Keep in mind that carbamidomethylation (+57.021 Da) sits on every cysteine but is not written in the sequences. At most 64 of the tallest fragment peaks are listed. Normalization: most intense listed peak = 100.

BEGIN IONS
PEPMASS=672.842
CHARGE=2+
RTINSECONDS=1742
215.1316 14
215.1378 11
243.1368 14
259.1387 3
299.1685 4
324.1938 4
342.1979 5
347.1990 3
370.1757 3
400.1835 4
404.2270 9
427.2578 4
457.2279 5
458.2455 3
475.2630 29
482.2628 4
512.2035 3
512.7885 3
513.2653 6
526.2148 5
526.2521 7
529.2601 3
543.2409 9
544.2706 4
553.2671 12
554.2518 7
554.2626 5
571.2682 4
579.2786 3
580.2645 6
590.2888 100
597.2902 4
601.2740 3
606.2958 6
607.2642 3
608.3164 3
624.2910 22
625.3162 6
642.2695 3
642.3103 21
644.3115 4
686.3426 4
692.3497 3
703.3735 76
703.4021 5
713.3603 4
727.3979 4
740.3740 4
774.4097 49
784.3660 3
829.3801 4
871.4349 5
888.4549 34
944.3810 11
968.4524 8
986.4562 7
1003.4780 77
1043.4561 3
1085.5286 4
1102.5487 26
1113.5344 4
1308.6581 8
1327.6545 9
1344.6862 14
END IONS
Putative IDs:
1) ELVDNAIDAGATR - 99%
Chemical formula: C55H93N17O22 | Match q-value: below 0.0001 | Protein match: DNA mismatch repair protein MutL (mutL, B8H173) | Location: 29-41
Interpreted peaks:
215.1378,a2+
243.1368,b2+
259.1387,y2-NH3+
299.1685,int. NAI
324.1938,b3-H2O+
342.1979,b3+
347.1990,y3+
400.1835,int. VDNA
404.2270,y4+
457.2279,b4+
475.2630,y5+
553.2671,b5-H2O+
554.2518,b5-NH3+
571.2682,b5+
590.2888,y6+
608.3164,y12++
624.2910,b6-H2O+
642.3103,b6+
686.3426,y7-NH3+
703.3735,y7+
774.4097,y8+
871.4349,y9-NH3+
888.4549,y9+
986.4562,y10-NH3+
1003.4780,y10+
1085.5286,y11-NH3+
1102.5487,y11+

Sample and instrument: The sample originates from Caulobacter vibrioides NA1000. Cleaved with trypsin. The experiment used timsTOF Pro as its mass spectrometer.